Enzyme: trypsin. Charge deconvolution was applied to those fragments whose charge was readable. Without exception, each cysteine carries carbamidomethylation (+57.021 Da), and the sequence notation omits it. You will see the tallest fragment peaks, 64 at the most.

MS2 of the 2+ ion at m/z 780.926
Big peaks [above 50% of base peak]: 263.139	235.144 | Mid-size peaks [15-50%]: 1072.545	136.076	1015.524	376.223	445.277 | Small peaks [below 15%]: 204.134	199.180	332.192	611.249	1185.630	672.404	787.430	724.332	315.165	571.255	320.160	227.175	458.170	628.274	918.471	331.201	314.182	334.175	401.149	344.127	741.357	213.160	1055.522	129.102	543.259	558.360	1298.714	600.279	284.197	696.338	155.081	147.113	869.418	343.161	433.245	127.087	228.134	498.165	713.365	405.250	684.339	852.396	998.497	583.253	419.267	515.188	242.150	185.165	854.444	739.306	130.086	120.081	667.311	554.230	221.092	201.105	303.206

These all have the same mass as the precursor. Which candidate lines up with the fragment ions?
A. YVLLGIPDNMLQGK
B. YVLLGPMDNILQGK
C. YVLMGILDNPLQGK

It's B: YVLLGPMDNILQGK.

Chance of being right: 99%
Peak identities: 127.087 [int(GP-CO)], 129.102 [y(1)-H2O+], 130.086 [y(1)-NH3+], 136.076 [Imm-Y], 147.113 [y(1)+], 155.081 [int(GP)], 185.165 [int(VL-CO)], 199.180 [int(LL-CO)], 204.134 [y(2)+], 213.160 [int(VL)], 227.175 [int(LL)], 228.134 [int(NI)], 235.144 [a(2)+], 242.150 [int(LQ)], 263.139 [b(2)+], 284.197 [int(LLG)], 314.182 [y(3)-H2O+], 315.165 [y(3)-NH3+], 332.192 [y(3)+], 343.161 [int(DNI)], 344.127 [int(PMD)], 376.223 [b(3)+], 401.149 [int(GPMD)], 445.277 [y(4)+], 458.170 [int(PMDN)], 558.360 [y(5)+], 571.255 [int(PMDNI)], 672.404 [y(6)+], 684.339 [int(PMDNIL)], 787.430 [y(7)+], 918.471 [y(8)+], 998.497 [y(9)-NH3+], 1015.524 [y(9)+], 1055.522 [y(10)-NH3+], 1072.545 [y(10)+], 1185.630 [y(11)+], 1298.714 [y(12)+]